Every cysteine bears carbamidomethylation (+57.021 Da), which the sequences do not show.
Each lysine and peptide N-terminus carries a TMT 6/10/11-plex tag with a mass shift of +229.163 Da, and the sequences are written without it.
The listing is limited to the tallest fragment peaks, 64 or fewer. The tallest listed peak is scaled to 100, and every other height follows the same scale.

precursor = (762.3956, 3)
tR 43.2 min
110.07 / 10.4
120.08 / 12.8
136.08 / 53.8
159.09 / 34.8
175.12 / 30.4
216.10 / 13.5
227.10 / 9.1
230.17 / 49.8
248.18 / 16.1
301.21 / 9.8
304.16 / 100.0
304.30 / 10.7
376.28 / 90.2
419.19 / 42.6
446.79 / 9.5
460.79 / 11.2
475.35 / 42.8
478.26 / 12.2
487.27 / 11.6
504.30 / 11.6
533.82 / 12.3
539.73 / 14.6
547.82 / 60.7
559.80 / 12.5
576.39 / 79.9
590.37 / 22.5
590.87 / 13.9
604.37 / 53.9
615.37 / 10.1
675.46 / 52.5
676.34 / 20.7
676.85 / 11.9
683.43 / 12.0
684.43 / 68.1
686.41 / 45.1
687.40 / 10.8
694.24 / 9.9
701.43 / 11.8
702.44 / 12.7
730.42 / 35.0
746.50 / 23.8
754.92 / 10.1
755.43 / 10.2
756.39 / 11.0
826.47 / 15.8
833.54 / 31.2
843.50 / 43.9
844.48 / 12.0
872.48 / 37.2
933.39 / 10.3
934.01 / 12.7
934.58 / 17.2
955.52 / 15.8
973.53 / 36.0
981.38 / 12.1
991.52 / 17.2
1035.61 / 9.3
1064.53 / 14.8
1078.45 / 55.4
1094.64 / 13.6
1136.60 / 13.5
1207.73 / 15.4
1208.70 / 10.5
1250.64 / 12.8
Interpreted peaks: 304.16 [y2]; 547.82 [b5 2+]; 1078.45 [y9]; 604.37 [b6 2+]; 230.17 [tag ion]; 419.19 [y3]; 159.09 [immonium W]; 175.12 [y1]; 991.52 [b13 2+]; 1207.73 [b6]; 539.73 [y9 2+]; 1094.64 [b5]; 120.08 [immonium F]; 504.30 [b4 2+]; 460.79 [b3 2+]; 756.39 [parent-H2O 3+]; 687.40 [b8-H2O 2+]; 694.24 [y5]
Candidate sequences:
  KFWSSLPSTVCN(+0.98)DER (confidence 0.99)
Chemical formula: C95[13C]8H159N23[15N]2O31S
Monoisotopic mass: 2284.1564 Da
Precursor error: +3.8 ppm
Matched intensity: 34%
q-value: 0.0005
Organism: Rattus norvegicus
Precursor neutral mass: 2284.165 Da
Residues the ladder does not order: K1-W3, P7-V10, C11-N12

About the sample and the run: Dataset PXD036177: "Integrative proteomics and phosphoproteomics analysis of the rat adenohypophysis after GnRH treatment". Origin (species): Rattus norvegicus. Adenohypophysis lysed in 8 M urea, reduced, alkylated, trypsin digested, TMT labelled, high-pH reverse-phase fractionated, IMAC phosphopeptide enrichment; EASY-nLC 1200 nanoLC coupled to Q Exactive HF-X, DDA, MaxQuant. The sample: material: adenohypophysis; multiplexed conditions: negative control and GnRH (gonadorelin) treated. The proteins were cleaved with trypsin. Which fragmentation method? HCD.